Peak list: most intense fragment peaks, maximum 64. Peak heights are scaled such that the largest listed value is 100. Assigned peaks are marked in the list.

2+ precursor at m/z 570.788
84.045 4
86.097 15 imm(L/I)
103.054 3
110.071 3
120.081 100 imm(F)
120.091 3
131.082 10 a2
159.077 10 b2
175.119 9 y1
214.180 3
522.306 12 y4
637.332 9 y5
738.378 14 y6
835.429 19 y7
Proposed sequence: SAFPTDSIFR [almost certain]
Modifications: none | Cleavages seen: 6 of 9 | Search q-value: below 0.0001

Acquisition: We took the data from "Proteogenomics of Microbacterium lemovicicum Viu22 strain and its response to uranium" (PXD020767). Taxon: Microbacterium sp. LEw-1055. Recorded for this sample: strain: Viu22. Protein cleavage by trypsin. The peptides were measured on Q Exactive HF.